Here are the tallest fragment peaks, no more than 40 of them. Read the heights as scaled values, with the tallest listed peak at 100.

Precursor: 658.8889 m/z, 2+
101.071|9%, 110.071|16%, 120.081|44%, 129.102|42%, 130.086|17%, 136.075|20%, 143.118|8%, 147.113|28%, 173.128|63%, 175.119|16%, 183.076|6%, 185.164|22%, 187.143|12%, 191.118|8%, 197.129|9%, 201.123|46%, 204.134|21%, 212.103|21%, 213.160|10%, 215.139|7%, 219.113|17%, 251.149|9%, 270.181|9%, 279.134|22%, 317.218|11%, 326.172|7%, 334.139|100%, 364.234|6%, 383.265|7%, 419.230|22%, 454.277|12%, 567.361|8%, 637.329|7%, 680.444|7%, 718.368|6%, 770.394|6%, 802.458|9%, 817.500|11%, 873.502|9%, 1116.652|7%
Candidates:
  TVEGIHIIHLGK: very high, 99%
Modified residues: none | Elemental formula: C60H101N17O16 | Calculated monoisotopic mass: 1315.7612 Da | Precursor error: +1.5 ppm | Bonds covered: 8 of 11 | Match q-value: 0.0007 | From protein: 40S ribosomal protein SA (PCOR1329_LOCUS70268, A0ABN9WW93) | Protein positions: 36-47 | Residues whose order the peaks leave open: T1-V2, E3-I5
Peak annotations:
110.071 → immonium H
129.102 → y1-H2O
130.086 → y1-NH3
147.113 → y1
173.128 → a2
201.123 → b2
204.134 → y2
317.218 → y3
364.234 → int. IHI
454.277 → y4
567.361 → y5
637.329 → b6
680.444 → y6
817.500 → y7
1116.652 → y10

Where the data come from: The material is from Prorocentrum donghaiense. Sample conditions: material: cells (field phytoplankton); setting: coastal sea, dinoflagellate bloom area; extract: tryptic peptides, high-pH reversed-phase fraction. Enzymatic digestion was performed using trypsin. Instrument used: Q Exactive HF. Fragmentation used: HCD.